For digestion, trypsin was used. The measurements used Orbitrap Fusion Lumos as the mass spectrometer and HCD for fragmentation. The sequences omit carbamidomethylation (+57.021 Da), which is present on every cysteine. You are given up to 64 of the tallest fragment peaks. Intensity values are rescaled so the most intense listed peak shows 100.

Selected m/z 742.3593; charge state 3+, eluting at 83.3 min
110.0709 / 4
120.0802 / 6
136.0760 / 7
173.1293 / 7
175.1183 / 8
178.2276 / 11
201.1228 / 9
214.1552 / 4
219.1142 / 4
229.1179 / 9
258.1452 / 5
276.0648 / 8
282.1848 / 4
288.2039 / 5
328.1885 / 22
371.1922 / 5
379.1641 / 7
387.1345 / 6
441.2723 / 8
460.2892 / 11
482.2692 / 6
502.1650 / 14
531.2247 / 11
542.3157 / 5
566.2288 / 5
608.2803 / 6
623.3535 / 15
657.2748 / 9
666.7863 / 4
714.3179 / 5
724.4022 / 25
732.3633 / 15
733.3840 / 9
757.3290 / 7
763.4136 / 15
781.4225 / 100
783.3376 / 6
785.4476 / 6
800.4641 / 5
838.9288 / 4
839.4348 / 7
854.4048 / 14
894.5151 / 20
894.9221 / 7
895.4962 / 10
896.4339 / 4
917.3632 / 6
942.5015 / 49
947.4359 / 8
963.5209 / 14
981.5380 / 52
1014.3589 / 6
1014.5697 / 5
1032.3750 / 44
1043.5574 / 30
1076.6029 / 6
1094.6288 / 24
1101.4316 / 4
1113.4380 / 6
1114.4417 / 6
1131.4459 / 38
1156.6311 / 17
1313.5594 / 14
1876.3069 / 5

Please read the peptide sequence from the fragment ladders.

Neutral precursor mass: 2224.056 Da, from m/z 742.3593 at charge 3+.

For the y series, read from the C-terminus and start from water plus a proton (19.018):
y1 175.1183: +156.1005 = R
y2 288.2039: +113.0856 = L/I
y4 460.2892: +172.0853 = tentatively A + T, order unknown
y5 623.3535: +163.0643 = Y
y6 724.4022: +101.0487 = T
y7 781.4225: +57.0203 = G
y8 894.5151: +113.0926 = L/I
y9 981.5380: +87.0229 = S
y10 1094.6288: +113.0908 = L/I
Step from the final y ion to the whole peptide (MH+): 1130.43 = a gap, not read here

Here is the b series, read from the N-terminus and starting from a proton (1.007):
b ion 371.1922: +370.1849 = a gap, not read here
b ion 531.2247: +160.0325 = C(+57.02)
b ion 757.3290: +226.1043 = tentatively E + P, order unknown
b ion 917.3632: +160.0342 = C(+57.02)
b ion 1032.3750: +115.0118 = D
b ion 1131.4459: +99.0709 = V

What the steps support is [370.1849 Da]C[226.1043 Da]CDVLSLGTY[172.0853 Da]LR; they leave the rest open. L is written for L/I.

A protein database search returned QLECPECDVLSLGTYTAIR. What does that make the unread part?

370.1849 = QLE (calculated 370.185)
226.1043 = PE (calculated 226.095)
172.0853 = TA (calculated 172.085)
Total: 2224.050 Da calculated, 2224.056 Da from the precursor.

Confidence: 99%
Assigned peaks: imm(Y) = 136.0760; int. LS-CO = 173.1293; y1 = 175.1183; int. LS = 201.1228; a2 = 214.1552; int. SLG = 258.1452; int. CD = 276.0648; y2 = 288.2039; int. DVL = 328.1885; b3 = 371.1922; int. ECP = 387.1345; y4 = 460.2892; y9-H2O++ = 482.2692; int. PECD = 502.1650; b4 = 531.2247; y5 = 623.3535; int. PECDVL = 714.3179; y6 = 724.4022; b6 = 757.3290; y7-H2O = 763.4136; y7 = 781.4225; y15-H2O++ = 838.9288; y15-H2O++ iso1 = 839.4348; y8 = 894.5151; b7 = 917.3632; y9-H2O = 963.5209; y9 = 981.5380; b8-H2O = 1014.3589; b8 = 1032.3750; y10-H2O = 1076.6029; y10 = 1094.6288; b9-H2O = 1113.4380; b9-H2O iso1 = 1114.4417; b9 = 1131.4459; b11-H2O = 1313.5594